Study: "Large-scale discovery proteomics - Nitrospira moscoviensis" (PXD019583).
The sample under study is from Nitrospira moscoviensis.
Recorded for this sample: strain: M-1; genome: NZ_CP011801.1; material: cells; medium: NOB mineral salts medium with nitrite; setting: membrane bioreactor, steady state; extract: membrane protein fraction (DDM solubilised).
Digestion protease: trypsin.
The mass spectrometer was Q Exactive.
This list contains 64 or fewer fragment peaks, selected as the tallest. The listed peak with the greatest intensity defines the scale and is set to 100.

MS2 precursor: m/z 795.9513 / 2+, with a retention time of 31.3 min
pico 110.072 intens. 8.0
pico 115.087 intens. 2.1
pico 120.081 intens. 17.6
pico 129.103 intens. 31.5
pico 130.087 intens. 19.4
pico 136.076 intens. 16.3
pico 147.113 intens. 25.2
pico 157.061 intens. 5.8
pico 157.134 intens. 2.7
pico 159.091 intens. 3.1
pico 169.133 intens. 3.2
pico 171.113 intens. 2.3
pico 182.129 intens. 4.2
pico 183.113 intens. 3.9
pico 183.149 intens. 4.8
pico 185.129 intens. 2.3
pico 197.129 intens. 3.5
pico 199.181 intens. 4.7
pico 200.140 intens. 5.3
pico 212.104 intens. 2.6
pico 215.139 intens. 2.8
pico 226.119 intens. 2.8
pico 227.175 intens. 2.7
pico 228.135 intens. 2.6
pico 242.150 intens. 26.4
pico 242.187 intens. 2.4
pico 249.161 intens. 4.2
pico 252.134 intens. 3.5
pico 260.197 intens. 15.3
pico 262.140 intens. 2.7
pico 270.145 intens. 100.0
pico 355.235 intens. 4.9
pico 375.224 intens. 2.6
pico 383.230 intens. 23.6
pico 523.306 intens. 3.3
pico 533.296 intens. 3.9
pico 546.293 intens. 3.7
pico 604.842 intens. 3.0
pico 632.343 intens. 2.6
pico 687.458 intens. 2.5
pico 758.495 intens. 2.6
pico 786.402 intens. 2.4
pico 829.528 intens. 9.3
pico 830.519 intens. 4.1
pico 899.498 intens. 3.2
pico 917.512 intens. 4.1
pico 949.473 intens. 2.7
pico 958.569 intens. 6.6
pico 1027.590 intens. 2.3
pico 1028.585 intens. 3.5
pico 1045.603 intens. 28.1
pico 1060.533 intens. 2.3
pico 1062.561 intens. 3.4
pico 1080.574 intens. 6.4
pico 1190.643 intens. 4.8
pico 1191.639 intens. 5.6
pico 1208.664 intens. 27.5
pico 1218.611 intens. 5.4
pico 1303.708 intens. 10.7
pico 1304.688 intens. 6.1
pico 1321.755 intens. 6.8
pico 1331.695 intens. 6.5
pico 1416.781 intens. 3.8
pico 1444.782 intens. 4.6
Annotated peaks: y(1)+ 147.113, y(2)+ 260.197, y(6)+ 687.458, y(7)+ 758.495, y(8)+ 829.528, y(9)+ 958.569, y(10)+ 1045.603, y(10)++ 523.306, y(11)+ 1208.664, y(11)++ 604.842, y(12)+ 1321.755, b(1)+ 157.061, b(2)+ 270.145, b(3)+ 383.230, b(4)+ 546.293, b(9)+ 1060.533, b(11)+ 1218.611, b(12)+ 1331.695, b(13)+ 1444.782, y(1)-H2O+ 129.103, y(1)-NH3+ 130.087, y(2)-H2O+ 242.187, y(10)-H2O+ 1027.590, y(10)-NH3+ 1028.585, y(11)-H2O+ 1190.643, y(11)-NH3+ 1191.639, b(2)-H2O+ 252.134, a(2)+ 242.150, a(3)+ 355.235, a(12)+ 1303.708, a(13)+ 1416.781, internal LL-CO 199.181, internal LL 227.175, Y immonium 136.076
Hits: {"[+27.9949]-QLLYSEAARASILK": 0.90}
PTMs: formylation on the N-terminus | Mass error: +6.5 ppm | Share of listed intensity explained: 78% | Residues the ladder does not order: A10-S11